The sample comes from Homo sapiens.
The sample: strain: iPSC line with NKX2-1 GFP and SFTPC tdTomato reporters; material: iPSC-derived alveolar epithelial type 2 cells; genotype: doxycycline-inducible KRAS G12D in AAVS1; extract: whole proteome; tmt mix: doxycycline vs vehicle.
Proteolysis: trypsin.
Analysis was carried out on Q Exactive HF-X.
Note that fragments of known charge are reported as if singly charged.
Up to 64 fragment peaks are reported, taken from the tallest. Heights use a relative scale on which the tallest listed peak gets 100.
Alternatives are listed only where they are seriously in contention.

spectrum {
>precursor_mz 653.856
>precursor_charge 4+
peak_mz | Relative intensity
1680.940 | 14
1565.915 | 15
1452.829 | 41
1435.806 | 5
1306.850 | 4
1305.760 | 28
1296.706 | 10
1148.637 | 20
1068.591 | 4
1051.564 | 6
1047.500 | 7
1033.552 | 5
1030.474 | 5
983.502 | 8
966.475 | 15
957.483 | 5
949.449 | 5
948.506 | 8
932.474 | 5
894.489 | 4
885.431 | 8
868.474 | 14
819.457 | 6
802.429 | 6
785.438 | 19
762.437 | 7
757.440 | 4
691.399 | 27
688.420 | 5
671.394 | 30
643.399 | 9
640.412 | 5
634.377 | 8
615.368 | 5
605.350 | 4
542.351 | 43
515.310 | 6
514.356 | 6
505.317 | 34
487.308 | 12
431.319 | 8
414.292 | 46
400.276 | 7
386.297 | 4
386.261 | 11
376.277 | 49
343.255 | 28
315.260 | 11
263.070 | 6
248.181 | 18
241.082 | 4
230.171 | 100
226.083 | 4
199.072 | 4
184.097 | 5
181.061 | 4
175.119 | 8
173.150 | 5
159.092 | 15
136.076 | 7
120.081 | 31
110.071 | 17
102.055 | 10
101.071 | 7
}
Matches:
#1 [TMT6plex]-LAQENM[Oxidation]DLFK[TMT6plex]EQWEK[TMT6plex], 0.99
Formula: C109[13C]12H189N24[15N]3O34S
Calculated mass: 2611.3925 Da
Cleavages seen: 14 of 14
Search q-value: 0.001
Source protein: Catenin alpha-1 (CTNNA1, P35221)
Location: 479-493
Taxon: Homo sapiens
Stretches of unproven order: none
Ion assignments: imm Q (101.071), imm E (102.055), imm F (120.081), imm W (159.092), tag ion (230.171), int M[Oxidation]D (263.070), a1 (315.260), b1 (343.255), y1 (376.277), a2 (386.297), b2 (414.292), y2-H2O (487.308), y2 (505.317), a3 (514.356), b3 (542.351), int K[TMT6plex]EQ (615.368), int FK[TMT6plex]E (634.377), a4 (643.399), b4 (671.394), y3 (691.399), a5 (757.440), int FK[TMT6plex]EQ (762.437), b5 (785.438), y4-NH3 (802.429), y4 (819.457), b6-CH4SO (868.474), b6 (932.474), y5 (948.506), b7-CH4SO (983.502), b7-NH3 (1030.474), b7 (1047.500), y6 (1305.760), y7-NH3 (1435.806), y7 (1452.829), y8 (1565.915), y9 (1680.940)